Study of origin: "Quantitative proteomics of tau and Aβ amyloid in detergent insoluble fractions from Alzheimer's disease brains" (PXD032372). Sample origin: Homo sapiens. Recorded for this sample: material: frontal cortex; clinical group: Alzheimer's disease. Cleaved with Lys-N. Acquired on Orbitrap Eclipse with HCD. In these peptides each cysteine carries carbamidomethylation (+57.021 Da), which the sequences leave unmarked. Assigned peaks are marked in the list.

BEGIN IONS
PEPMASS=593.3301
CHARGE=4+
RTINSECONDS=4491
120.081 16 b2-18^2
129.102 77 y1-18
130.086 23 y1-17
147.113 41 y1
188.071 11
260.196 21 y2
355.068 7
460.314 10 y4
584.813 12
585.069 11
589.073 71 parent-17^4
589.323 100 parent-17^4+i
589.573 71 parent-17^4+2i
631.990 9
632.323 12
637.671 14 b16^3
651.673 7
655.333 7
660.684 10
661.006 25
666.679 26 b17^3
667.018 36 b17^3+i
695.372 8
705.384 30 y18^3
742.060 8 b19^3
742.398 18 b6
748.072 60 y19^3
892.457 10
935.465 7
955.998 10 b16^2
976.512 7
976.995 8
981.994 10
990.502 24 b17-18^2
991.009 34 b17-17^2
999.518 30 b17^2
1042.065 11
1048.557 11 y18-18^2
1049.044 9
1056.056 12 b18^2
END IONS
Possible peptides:
1. KQDELKRIARELAEDDSILK (90%)
Formula: C101H176N30O35
Intensity explained: 80%
Cleavages seen: 7 of 19
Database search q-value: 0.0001
Protein match: ATP synthase F(0) complex subunit e, mitochondrial (ATP5ME, P56385)
Location: 50-69
Order not fixed by the main ion series: D3-K6, R7-D16